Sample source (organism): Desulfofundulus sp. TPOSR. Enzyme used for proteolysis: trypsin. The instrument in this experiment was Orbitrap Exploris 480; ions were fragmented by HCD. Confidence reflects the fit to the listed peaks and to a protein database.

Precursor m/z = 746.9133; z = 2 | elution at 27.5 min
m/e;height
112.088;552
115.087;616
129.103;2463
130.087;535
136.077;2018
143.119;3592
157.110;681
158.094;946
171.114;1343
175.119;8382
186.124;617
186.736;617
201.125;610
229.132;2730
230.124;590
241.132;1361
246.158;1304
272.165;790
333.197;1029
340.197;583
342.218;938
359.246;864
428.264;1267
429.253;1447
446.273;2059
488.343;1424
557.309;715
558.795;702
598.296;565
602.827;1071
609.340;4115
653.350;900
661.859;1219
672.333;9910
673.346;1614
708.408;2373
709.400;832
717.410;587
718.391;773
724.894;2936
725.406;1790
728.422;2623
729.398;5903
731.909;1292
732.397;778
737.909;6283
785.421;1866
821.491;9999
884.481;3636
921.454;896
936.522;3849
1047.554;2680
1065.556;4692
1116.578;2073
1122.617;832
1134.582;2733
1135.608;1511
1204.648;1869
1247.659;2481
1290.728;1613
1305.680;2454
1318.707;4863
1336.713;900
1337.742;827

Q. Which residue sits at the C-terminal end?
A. R = arginine.

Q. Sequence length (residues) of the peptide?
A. A total of 13 residues.

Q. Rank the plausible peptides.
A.
* GITREDLVYSIAR | 0.99

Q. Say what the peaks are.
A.
175.119 → y1 +R
246.158 → y2 +A
359.246 → y3 +I
446.273 → y4 +S
609.340 → y5 +Y
708.408 → y6 +V
821.491 → y7 +L
936.522 → y8 +D
1065.556 → y9 +E
661.859 → y11++ +TR
718.391 → y12++ +I
171.114 → b2 +GI
272.165 → b3 +T
428.264 → b4 +R
557.309 → b5 +E
672.333 → b6 +D
785.421 → b7 +L
884.481 → b8 +V
1047.554 → b9 +Y
1134.582 → b10 +S
1247.659 → b11 +I
1318.707 → b12 +A
157.110 → y1-H2O
158.094 → y1-NH3
229.132 → y2-NH3
342.218 → y3-NH3
429.253 → y4-NH3
1204.648 → y10-NH3
602.827 → y10-NH3++
1305.680 → y11-NH3
653.350 → y11-NH3++
709.400 → y12-H2O++
1116.578 → b10-H2O
558.795 → b10-H2O++
143.119 → a2
737.909 → precursor-H2O++
201.125 → internal SI
112.088 → imm R-NH3
136.077 → imm Y

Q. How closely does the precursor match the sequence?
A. From the calculated m/z, 746.9095, an error of +5.0 ppm follows.

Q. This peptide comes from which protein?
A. Adenosine-5'-phosphosulfate reductase alpha subunit (apsA, Q8VRT8, Desulfofundulus thermobenzoicus), residues 27 to 39 (shared; other genes: 1).